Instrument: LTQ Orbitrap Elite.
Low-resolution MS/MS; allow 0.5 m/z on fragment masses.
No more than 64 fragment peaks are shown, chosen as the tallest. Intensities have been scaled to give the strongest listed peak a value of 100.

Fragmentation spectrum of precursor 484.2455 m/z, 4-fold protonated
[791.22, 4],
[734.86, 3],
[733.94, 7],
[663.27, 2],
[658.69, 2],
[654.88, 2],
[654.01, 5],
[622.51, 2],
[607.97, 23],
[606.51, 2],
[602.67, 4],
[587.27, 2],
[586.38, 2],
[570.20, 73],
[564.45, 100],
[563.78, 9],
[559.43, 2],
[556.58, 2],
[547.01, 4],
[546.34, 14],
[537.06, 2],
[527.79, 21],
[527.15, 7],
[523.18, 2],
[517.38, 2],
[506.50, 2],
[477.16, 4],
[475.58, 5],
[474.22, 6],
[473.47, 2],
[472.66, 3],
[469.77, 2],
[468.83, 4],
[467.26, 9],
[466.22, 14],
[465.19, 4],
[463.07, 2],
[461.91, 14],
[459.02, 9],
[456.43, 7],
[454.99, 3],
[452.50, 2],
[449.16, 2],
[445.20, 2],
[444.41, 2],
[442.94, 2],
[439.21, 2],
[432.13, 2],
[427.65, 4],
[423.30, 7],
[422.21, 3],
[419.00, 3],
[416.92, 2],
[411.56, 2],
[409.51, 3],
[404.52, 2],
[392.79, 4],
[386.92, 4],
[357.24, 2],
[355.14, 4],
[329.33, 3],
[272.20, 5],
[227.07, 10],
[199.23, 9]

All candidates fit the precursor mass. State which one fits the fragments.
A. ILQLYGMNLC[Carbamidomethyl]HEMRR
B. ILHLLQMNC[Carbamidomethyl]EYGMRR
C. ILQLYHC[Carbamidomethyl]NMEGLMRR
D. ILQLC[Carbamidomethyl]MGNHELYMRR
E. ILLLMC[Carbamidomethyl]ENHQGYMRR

D

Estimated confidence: 0.99
Peak labels: y10++ (654.01); y11++ (733.94); y13+++ (570.20); y14+++ (607.97); b2 (227.07); b3 (355.14); b8++ (466.22); a2 (199.23)